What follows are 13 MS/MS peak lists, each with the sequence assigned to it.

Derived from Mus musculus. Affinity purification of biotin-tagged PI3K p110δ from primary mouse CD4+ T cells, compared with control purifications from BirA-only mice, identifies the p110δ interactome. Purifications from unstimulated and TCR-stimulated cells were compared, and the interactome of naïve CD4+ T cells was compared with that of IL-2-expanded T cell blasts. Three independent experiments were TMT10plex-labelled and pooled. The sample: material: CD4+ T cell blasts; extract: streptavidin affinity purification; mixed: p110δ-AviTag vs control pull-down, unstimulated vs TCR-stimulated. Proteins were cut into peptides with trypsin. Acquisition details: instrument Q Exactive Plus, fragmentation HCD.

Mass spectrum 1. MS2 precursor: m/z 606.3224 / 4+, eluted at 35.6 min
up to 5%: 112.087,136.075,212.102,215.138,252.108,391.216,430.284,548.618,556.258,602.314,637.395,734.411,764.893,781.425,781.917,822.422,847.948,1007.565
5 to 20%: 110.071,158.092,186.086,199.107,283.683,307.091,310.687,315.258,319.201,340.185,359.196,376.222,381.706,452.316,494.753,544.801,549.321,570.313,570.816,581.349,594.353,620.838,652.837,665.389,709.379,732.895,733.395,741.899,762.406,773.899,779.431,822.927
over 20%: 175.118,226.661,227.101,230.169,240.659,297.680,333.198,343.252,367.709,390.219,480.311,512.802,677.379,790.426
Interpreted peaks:
175.118 y1
790.426 y6
544.801 y9++
602.314 y10++
652.837 y11++
709.379 y12++
773.899 y13++
822.422 y14++
548.618 y14+++
343.252 b1
480.311 b2
240.659 b2++
594.353 b3
297.680 b3++
665.389 b4
333.198 b4++
779.431 b5
390.219 b5++
158.092 y1-NH3
512.802 y9-CH4SO++
570.313 y10-CH4SO++
620.838 y11-CH4SO++
677.379 y12-CH4SO++
741.899 y13-CH4SO++
764.893 y13-H2O++
762.406 b5-NH3
381.706 b5-NH3++
494.753 b7-NH3++
315.258 a1
452.316 a2
637.395 a4
186.086 internal NA
199.107 internal PE-CO
212.102 internal NP
215.138 internal LT
227.101 internal PE
252.108 internal HN
340.185 internal PEL
556.258 internal PELTD
110.071 immonium H
112.087 immonium R-NH3
230.169 cleaved tag
570.816 y10-CH4SO++ isotope
822.927 y14++ isotope
Likeliest peptide: [TMT6plex]-IHNANPELTDGQIQAM[Oxidation]LRR (near certain)
Elemental formula: C99[13C]4H173N32[15N]O32S
Protein's organism: Mus musculus
Order not shown by the fragments: G11-I13, Q14-R18

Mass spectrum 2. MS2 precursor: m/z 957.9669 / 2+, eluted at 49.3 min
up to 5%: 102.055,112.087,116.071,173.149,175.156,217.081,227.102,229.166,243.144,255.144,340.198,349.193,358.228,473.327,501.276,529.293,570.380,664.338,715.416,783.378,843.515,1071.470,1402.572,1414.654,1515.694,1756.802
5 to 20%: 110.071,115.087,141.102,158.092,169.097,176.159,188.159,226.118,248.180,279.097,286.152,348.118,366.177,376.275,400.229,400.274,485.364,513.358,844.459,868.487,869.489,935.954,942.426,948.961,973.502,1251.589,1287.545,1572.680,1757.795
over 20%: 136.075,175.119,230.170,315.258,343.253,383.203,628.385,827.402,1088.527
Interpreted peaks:
175.119 y1
400.229 y3
501.276 y4
664.338 y5
827.402 y6
942.426 y7
1071.470 y8
1287.545 y10
1402.572 y11
1572.680 y13
343.253 b1
400.274 b2
513.358 b3
628.385 b4
715.416 b5
844.459 b6
973.502 b7
1088.527 b8
1251.589 b9
1414.654 b10
1515.694 b11
158.092 y1-NH3
286.152 y2-NH3
383.203 y3-NH3
315.258 a1
485.364 a3
948.961 precursor-H2O++
217.081 internal SE
226.118 internal PQ
279.097 internal DY
102.055 immonium E
112.087 immonium R-NH3
136.075 immonium Y
230.170 cleaved tag
Likeliest peptide: [TMT6plex]-LGLDSEEDYYTPQR (near certain)
Elemental formula: C81[13C]4H128N19[15N]O30
Protein's organism: Mus musculus
Order not shown by the fragments: P12-Q13

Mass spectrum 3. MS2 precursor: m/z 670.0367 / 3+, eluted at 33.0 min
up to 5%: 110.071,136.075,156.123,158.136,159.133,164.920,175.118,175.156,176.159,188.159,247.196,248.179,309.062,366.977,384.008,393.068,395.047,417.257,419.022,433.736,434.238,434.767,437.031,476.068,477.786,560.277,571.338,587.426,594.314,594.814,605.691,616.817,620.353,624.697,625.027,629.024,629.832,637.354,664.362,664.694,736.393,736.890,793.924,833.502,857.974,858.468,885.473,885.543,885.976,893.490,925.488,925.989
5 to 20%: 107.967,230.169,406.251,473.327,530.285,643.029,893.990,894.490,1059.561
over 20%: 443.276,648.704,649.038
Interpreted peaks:
473.327 y2
885.543 y6
443.276 y6++
587.426 b1
434.767 y6-NH3++
1059.561 b5-CH4SO
833.502 a3
648.704 precursor-CH4SO+++
664.362 precursor-NH3+++
230.169 cleaved tag
649.038 precursor-CH4SO+++ isotope
664.694 precursor-NH3+++ isotope
Likeliest peptide: [TMT6plex]-K[TMT6plex]C[Carbamidomethyl]NM[Oxidation]DQAGRPK[TMT6plex] (very likely)
Elemental formula: C75[13C]12H149N22[15N]3O24S2
Protein's organism: Mus musculus
Order not shown by the fragments: C2-D5, Q6-R9, P10-K11

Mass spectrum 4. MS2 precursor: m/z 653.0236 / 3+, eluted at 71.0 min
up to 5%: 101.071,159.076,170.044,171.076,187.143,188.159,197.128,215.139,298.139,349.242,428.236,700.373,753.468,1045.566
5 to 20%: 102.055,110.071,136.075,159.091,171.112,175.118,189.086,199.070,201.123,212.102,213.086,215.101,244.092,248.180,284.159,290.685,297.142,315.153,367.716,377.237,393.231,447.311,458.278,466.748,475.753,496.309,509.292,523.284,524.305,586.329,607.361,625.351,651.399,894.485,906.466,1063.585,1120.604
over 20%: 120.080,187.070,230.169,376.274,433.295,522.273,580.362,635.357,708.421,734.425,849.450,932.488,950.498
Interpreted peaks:
376.274 y1
433.295 y2
580.362 y3
290.685 y3++
651.399 y4
708.421 y5
894.485 y7
393.231 b1
522.273 b2
635.357 b3
734.425 b4
849.450 b5
950.498 b6
1063.585 b7
1120.604 b8
932.488 b6-H2O
1045.566 b7-H2O
607.361 a3
159.076 internal GE-CO
171.112 internal LG
187.070 internal GE
187.143 internal TL-CO
197.128 internal TL-H2O
215.101 internal VD
215.139 internal TL
244.092 internal GEG
102.055 immonium E
120.080 immonium F
136.075 immonium Y
230.169 cleaved tag
Likeliest peptide: [TMT6plex]-YEIVDTLGEGAFGK[TMT6plex] (near certain)
Elemental formula: C84[13C]8H143N17[15N]2O27
Order not shown by the fragments: none

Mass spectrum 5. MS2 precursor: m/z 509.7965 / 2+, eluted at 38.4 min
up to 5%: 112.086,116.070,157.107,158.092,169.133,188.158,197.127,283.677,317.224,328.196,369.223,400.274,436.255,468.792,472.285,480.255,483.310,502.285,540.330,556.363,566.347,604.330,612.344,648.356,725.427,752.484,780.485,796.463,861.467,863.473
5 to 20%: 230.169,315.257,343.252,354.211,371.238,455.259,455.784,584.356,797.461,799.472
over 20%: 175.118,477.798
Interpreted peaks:
175.118 y1
371.238 y3
472.285 y4
343.252 b1
400.274 b2
648.356 b4
157.107 y1-H2O
158.092 y1-NH3
354.211 y3-NH3
455.259 y4-NH3
612.344 y6-CH4SO
483.310 b3-CH4SO
584.356 b4-CH4SO
315.257 a1
477.798 precursor-CH4SO++
112.086 immonium R-NH3
230.169 cleaved tag
Likeliest peptide: [TMT6plex]-LGM[Oxidation]TPVR (near certain)
Elemental formula: C41[13C]4H80N11[15N]O12S
Protein's organism: Mus musculus
Order not shown by the fragments: P5-V6

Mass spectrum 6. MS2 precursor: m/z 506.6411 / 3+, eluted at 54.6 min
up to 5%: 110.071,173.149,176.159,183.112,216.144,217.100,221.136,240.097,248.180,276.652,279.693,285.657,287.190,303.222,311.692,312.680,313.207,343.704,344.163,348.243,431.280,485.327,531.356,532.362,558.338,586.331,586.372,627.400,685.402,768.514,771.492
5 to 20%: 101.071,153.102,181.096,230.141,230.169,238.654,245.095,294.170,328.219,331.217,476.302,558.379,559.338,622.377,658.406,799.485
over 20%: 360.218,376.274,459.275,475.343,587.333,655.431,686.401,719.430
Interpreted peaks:
376.274 y1
475.343 y2
622.377 y3
311.692 y3++
719.430 y4
360.218 y4++
331.217 b1
459.275 b2
587.333 b3
686.401 b4
799.485 b5
558.379 y3-CH4SO
279.693 y3-CH4SO++
655.431 y4-CH4SO
328.219 y4-CH4SO++
768.514 y5-CH4SO
303.222 a1
431.280 a2
559.338 a3
658.406 a4
771.492 a5
217.100 internal PM[Oxidation]-CO
245.095 internal PM[Oxidation]
344.163 internal PM[Oxidation]V
101.071 immonium Q
230.169 cleaved tag
Likeliest peptide: [TMT6plex]-TQQVIPM[Oxidation]VK[TMT6plex] (near certain)
Elemental formula: C62[13C]8H122N14[15N]2O18S
Protein's organism: Mus musculus
Order not shown by the fragments: none

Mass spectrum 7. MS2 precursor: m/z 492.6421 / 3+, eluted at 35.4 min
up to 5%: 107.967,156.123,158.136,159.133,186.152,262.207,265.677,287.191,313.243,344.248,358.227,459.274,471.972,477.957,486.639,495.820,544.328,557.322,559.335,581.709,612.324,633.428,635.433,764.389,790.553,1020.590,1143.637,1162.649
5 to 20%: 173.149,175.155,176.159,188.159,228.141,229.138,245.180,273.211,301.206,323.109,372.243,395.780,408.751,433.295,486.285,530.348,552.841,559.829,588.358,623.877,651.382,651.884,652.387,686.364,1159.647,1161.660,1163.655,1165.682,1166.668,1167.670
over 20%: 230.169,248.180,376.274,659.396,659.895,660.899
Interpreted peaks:
376.274 y1
790.553 y3
395.780 y3++
495.820 y5++
552.841 y6++
588.358 y7++
301.206 b1
372.243 b2
486.285 b3
557.322 b4
686.364 b5
544.328 y6-NH3++
273.211 a1
344.248 a2
486.639 precursor-H2O+++
230.169 cleaved tag
Likeliest peptide: [TMT6plex]-AANAEGK[TMT6plex]K[TMT6plex] (near certain)
Elemental formula: C56[13C]12H117N14[15N]3O18
Protein's organism: Mus musculus
Order not shown by the fragments: G6-K7

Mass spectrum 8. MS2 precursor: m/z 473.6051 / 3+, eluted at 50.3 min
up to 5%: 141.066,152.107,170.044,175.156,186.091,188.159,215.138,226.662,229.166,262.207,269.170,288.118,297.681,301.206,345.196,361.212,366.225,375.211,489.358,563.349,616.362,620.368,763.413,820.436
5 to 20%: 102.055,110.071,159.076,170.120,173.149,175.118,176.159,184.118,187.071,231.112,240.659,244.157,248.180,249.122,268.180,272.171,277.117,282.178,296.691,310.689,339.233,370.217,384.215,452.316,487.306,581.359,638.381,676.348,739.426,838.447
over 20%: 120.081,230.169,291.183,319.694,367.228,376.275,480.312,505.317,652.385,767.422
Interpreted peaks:
376.275 y1
505.317 y2
652.385 y3
838.447 y5
367.228 b1
184.118 b1++
480.312 b2
240.659 b2++
581.359 b3
291.183 b3++
638.381 b4
319.694 b4++
767.422 b5
384.215 b5++
487.306 y2-H2O
244.157 y2-H2O++
763.413 y4-H2O
820.436 y5-H2O
563.349 b3-H2O
282.178 b3-H2O++
620.368 b4-H2O
310.689 b4-H2O++
375.211 b5-H2O++
339.233 a1
452.316 a2
739.426 a5
141.066 internal TG-H2O
159.076 internal TG
187.071 internal GE
215.138 internal LT
249.122 internal EF-CO
277.117 internal EF
288.118 internal TGE
102.055 immonium E
110.071 immonium H
120.081 immonium F
230.169 cleaved tag
Likeliest peptide: [TMT6plex]-HLTGEFEK[TMT6plex] (near certain)
Elemental formula: C59[13C]8H105N13[15N]2O18
Order not shown by the fragments: none

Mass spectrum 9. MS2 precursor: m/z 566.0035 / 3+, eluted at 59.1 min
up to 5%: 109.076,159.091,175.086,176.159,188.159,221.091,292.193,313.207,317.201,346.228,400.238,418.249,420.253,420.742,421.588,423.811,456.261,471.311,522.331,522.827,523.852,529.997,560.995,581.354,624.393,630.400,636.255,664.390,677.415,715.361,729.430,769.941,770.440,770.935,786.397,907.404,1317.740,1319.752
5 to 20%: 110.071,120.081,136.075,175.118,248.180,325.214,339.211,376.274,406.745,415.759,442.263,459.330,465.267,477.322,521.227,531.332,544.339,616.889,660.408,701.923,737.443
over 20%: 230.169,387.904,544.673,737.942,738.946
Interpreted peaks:
376.274 y1
423.811 y3++
459.330 y4++
523.852 y5++
616.889 y6++
660.408 y7++
400.238 b2-CH4SO
715.361 b4-CH4SO
786.397 b5-CH4SO
544.673 precursor-CH4SO+++
159.091 immonium W
230.169 cleaved tag
Likeliest peptide: [TMT6plex]-M[Oxidation]SWEALK[TMT6plex]K[TMT6plex] (very likely)
Elemental formula: C69[13C]12H133N14[15N]3O19S
Order not shown by the fragments: L6-K7

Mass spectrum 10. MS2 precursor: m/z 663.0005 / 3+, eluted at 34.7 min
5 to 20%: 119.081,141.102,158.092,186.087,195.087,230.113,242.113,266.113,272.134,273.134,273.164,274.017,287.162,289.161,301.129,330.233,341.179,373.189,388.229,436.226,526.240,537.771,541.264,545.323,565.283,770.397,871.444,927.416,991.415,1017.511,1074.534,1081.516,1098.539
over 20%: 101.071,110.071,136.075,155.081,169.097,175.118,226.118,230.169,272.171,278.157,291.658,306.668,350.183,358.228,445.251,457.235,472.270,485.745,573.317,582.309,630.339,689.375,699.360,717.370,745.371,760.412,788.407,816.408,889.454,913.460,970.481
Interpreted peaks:
175.118 y1
289.161 y2
388.229 y3
445.251 y4
582.309 y5
291.658 y5++
745.371 y6
373.189 y6++
816.408 y7
913.460 y8
457.235 y8++
970.481 y9
485.745 y9++
1098.539 y10
358.228 b1
472.270 b2
573.317 b3
630.339 b4
717.370 b5
788.407 b6
889.454 b7
1017.511 b8
1074.534 b9
158.092 y1-NH3
272.134 y2-NH3
565.283 y5-NH3
1081.516 y10-NH3
541.264 y10-NH3++
699.360 b5-H2O
770.397 b6-H2O
871.444 b7-H2O
330.233 a1
545.323 a3
689.375 a5
760.412 a6
141.102 internal PA-CO
155.081 internal GP
169.097 internal PA
186.087 internal QG
195.087 internal HG
226.118 internal GPA
230.113 internal TQ
273.134 internal YH-CO
301.129 internal YH
526.240 internal PAYHG
101.071 immonium Q
110.071 immonium H
136.075 immonium Y
230.169 cleaved tag
Likeliest peptide: [TMT6plex]-QNTGSATQGPAYHGVNR (near certain)
Elemental formula: C80[13C]4H132N27[15N]O28
Protein's organism: Mus musculus
Order not shown by the fragments: none

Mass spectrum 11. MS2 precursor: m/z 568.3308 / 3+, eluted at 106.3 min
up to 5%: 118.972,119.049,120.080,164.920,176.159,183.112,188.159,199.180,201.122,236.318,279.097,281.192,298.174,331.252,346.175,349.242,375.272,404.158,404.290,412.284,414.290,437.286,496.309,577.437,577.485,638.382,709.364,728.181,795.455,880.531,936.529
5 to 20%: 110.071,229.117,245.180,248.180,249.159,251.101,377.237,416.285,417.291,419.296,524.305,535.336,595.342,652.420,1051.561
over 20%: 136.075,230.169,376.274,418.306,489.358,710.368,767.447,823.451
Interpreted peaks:
376.274 y1
489.358 y2
245.180 y2++
652.420 y3
767.447 y4
880.531 y5
377.237 b1
524.305 b2
595.342 b3
710.368 b4
823.451 b5
936.529 b6
1051.561 b7
349.242 a1
496.309 a2
795.455 a5
201.122 internal DL-CO
229.117 internal DL
251.101 internal DY-CO
279.097 internal DY
120.080 immonium F
136.075 immonium Y
230.169 cleaved tag
Likeliest peptide: [TMT6plex]-FFADLLDYIK[TMT6plex] (near certain)
Elemental formula: C78[13C]8H129N13[15N]2O20
Protein's organism: Mus musculus
Order not shown by the fragments: none

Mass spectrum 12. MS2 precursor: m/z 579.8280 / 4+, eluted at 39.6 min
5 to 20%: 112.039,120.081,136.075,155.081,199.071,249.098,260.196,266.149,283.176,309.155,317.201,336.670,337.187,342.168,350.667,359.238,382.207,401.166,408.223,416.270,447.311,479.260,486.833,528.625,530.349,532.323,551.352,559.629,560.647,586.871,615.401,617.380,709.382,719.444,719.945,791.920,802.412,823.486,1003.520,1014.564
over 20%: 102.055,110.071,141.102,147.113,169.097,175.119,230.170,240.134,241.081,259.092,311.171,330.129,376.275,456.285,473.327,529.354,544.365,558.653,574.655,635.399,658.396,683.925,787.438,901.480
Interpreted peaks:
376.275 y1
447.311 y2
544.365 y3
615.401 y4
486.833 y5++
551.352 y6++
586.871 y7++
635.399 y8++
683.925 y9++
456.285 y9+++
719.444 y10++
259.092 b2
330.129 b3
401.166 b4
241.081 b2-H2O
102.055 a1
240.134 internal AAP
266.149 internal APP
311.171 internal AAPA
337.187 internal PAAP
408.223 internal PAAPA
479.260 internal PAAPAA
823.486 internal PPAEK[TMT6plex]A
230.170 cleaved tag
719.945 y10++ isotope
Likeliest peptide: [Acetyl]-SEAAPAAPAAAPPAEK[TMT6plex]APAK[TMT6plex] (near certain)
Elemental formula: C98[13C]8H172N24[15N]2O31
Protein's organism: Mus musculus
Order not shown by the fragments: S1-E2, P5-A10

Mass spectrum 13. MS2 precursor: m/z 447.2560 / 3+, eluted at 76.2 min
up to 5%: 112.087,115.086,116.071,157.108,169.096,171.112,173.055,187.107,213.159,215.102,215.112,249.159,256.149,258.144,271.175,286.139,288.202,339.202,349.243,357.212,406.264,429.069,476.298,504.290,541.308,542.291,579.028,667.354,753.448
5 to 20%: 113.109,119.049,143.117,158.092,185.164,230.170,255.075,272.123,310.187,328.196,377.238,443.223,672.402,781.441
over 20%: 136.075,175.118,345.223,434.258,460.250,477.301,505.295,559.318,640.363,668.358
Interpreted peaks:
175.118 y1
288.202 y2
345.223 y3
460.250 y4
559.318 y5
672.402 y6
377.238 b1
434.258 b2
505.295 b3
668.358 b4
781.441 b5
157.108 y1-H2O
158.092 y1-NH3
271.175 y2-NH3
328.196 y3-NH3
443.223 y4-NH3
541.308 y5-H2O
542.291 y5-NH3
349.243 a1
406.264 a2
477.301 a3
640.363 a4
753.448 a5
143.117 internal GL-CO
171.112 internal GL
173.055 internal DG
185.164 internal IV-CO
187.107 internal VD-CO
213.159 internal IV
215.102 internal VD
272.123 internal VDG
286.139 internal DGL
112.087 immonium R-NH3
136.075 immonium Y
230.170 cleaved tag
Likeliest peptide: [TMT6plex]-FGAYIVDGLR (near certain)
Elemental formula: C60[13C]4H99N14[15N]O16
Order not shown by the fragments: none